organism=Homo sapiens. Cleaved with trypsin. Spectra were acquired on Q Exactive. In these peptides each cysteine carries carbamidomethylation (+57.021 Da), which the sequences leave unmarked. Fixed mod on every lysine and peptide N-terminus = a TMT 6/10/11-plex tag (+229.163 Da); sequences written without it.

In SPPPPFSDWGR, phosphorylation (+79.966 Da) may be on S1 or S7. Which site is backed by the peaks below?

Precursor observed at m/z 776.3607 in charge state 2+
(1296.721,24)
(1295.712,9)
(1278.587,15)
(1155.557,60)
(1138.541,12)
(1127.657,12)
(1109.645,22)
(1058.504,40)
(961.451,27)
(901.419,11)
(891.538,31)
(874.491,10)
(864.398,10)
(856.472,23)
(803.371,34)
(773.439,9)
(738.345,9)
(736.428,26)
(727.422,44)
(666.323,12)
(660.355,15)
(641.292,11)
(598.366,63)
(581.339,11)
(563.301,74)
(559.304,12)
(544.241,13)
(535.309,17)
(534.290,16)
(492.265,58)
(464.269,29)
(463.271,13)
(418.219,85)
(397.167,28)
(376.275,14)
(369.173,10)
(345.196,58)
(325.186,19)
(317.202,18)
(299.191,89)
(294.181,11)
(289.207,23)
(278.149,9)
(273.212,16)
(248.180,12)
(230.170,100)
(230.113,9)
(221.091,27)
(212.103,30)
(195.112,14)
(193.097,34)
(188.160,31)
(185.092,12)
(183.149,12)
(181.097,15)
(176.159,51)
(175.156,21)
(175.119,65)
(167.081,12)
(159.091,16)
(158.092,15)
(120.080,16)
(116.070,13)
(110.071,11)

S(ph)PPPPFSDWGR, modified at S1. Agreement with b1 at 397.167, y9 at 1058.504 and y10 at 1155.557 is found for S1 but not for S7.

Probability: 0.99
Annotation:
ion	m/z
y1	175.12
y3	418.22
y7	864.40
y8	961.45
y9	1058.50
y10	1155.56
b1	397.17
y1-NH3	158.09
a1	369.17
internal PPFSD	544.24
internal PPPFSD	641.29
immonium F	120.08
immonium W	159.09
tag ion	230.17